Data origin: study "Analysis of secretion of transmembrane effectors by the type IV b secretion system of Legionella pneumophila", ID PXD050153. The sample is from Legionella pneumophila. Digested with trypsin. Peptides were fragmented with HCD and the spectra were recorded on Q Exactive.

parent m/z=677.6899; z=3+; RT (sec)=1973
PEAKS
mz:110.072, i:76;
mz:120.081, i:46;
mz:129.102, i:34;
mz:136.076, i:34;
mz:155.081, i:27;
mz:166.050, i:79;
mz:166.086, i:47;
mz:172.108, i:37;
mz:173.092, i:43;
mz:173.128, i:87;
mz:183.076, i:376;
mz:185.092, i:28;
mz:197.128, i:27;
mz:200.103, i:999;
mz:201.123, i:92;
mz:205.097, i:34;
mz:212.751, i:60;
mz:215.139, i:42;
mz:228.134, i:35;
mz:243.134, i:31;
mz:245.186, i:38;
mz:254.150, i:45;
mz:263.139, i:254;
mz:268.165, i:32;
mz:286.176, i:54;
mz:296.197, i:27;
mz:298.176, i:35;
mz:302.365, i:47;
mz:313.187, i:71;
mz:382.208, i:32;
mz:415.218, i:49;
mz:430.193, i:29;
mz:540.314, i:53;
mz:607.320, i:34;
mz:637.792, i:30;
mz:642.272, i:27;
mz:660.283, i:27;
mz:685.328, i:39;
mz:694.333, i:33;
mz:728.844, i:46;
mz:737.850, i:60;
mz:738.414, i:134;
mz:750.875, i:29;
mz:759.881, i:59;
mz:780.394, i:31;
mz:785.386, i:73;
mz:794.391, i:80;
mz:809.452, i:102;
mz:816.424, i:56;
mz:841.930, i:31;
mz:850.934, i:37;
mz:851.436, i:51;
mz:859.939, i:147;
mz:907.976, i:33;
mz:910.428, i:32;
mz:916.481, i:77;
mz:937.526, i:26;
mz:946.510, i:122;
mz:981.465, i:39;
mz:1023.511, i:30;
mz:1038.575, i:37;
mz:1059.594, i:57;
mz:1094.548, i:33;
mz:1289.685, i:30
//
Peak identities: 245.186 is y2+ +IL; 540.314 is y5+ +HGT; 738.414 is y7+ +PT; 809.452 is y8+ +A; 946.510 is y9+ +H; 1059.594 is y10+ +I; 1289.685 is y12+ +TE; 759.881 is y14++ +ND; 816.424 is y15++ +L; 859.939 is y16++ +S; 916.481 is y17++ +I; 200.103 is b2+ +AQ; 313.187 is b3+ +I; 750.875 is y14-H2O++; 850.934 is y16-H2O++; 907.976 is y17-NH3++; 183.076 is b2-NH3+; 382.208 is b4-H2O+; 172.108 is a2+; 173.128 is IS-CO internal; 197.128 is TI-H2O internal; 201.123 is IS internal; 215.139 is TI internal; 228.134 is LN internal; 243.134 is EI internal; 430.193 is SLND internal; 607.320 is PTHGTI internal; 110.072 is H immonium; 851.436 is y16-H2O++ isotope
Peptide call: AQISLNDTEIHAPTHGTIL (confidence 0.99)
Mods: none | Mass error: +2.3 ppm | Neutral mass: 2030.048 Da | Specificity: one end was not made by the enzyme | Residues the ladder does not order: A1-Q2, N6-D7, T8-E9, P13-T14, H15-T17